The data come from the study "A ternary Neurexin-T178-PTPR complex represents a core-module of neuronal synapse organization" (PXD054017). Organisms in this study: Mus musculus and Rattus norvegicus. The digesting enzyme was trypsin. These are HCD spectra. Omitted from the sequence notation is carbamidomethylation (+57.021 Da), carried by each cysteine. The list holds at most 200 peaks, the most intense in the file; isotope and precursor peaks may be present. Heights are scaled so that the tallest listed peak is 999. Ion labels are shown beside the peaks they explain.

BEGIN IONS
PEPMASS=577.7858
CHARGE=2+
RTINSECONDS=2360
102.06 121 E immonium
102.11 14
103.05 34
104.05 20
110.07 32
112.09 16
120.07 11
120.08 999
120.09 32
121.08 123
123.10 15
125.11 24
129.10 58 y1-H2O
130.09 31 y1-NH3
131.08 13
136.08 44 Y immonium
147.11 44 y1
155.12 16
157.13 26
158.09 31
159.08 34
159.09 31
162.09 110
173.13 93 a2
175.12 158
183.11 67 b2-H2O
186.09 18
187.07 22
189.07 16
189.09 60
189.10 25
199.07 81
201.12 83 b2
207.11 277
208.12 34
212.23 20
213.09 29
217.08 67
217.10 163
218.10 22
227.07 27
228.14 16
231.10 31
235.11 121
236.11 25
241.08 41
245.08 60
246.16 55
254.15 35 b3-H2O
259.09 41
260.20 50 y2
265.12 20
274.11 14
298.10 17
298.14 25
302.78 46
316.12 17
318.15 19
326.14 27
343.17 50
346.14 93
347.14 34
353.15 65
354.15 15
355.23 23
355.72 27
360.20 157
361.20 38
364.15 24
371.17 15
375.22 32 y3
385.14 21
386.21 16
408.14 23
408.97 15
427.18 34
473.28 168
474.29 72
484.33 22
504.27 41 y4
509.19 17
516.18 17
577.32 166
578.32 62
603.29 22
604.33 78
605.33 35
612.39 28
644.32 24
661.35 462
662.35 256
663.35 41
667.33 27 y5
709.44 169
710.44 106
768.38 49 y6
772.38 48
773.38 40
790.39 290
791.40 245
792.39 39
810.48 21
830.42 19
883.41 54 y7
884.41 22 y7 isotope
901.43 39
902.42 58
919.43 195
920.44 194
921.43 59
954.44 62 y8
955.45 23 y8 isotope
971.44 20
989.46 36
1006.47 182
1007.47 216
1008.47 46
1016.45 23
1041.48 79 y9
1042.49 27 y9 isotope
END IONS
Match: LSADTYEDLK
Conf.: 90%
Lower-ranked matches: none
Modifications: none
Molecular formula: C50H79N11O20
Mass error: +5.9 ppm
Bond coverage: 9 of 9
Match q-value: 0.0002
Apparently also in the isolation window: FSEEGMINAR, charge 2, m/z 577.27; its peaks: 175.12 (y1); 235.11 (b2); 246.16 (y2); 360.20 (y3); 364.15 (b3); 473.28 (y4); 604.33 (y5); 661.35 (y6); 790.39 (y7); 919.43 (y8); 1006.47 (y9)